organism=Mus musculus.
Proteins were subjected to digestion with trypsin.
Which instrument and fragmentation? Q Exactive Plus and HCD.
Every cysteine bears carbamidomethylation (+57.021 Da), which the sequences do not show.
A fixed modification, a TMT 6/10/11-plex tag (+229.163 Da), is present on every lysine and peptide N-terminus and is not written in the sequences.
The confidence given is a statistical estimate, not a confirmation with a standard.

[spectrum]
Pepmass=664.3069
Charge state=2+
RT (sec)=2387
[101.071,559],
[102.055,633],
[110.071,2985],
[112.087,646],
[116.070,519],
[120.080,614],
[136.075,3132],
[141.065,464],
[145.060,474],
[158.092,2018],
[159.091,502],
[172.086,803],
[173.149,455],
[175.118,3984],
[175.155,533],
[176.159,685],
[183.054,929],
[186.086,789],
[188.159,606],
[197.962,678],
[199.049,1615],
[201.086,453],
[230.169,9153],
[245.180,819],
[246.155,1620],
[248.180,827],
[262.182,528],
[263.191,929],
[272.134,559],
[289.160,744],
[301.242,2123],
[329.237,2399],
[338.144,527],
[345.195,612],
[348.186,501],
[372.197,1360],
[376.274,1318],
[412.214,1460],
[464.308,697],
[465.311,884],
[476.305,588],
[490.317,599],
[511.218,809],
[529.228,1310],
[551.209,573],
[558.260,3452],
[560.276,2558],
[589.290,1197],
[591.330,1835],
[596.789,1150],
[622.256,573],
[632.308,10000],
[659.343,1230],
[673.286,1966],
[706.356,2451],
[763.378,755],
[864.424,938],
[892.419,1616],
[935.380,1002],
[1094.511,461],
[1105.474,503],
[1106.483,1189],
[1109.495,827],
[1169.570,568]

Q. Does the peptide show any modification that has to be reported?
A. Yep: oxidation on M7.

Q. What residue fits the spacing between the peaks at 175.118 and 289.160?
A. Gap 114.042: asparagine (N), residue mass 114.043.

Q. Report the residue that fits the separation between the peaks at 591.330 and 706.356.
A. The difference is 115.026, which corresponds to aspartate (D), residue mass 115.027.

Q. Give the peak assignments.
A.
mz,ion
102.06,imm. E
112.09,imm. R-NH3
120.08,imm. F
158.09,y1-NH3
175.12,y1
230.17,intact tag
272.13,y2-NH3
289.16,y2
301.24,a1
329.24,b1
372.20,y3-CH4SO
476.31,b2
558.26,y5-CH4SO
591.33,b3
622.26,y5
632.31,precursor-CH4SO^2+
673.29,y6-CH4SO
706.36,b4
763.38,b5
864.42,a6
892.42,b6
935.38,y8-CH4SO

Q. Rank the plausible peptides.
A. VFDDGEM(ox)NR (prob. 0.99)

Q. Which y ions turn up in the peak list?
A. y1, y2 and y5.

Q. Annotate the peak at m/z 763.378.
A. m/z 763.378 represents b5, namely the first 5 residues (VFDDG), charge 1+.

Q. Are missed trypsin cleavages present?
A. None were missed.

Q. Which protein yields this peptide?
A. Diacylglycerol kinase alpha (Dgka, O88673), residues 33 to 41.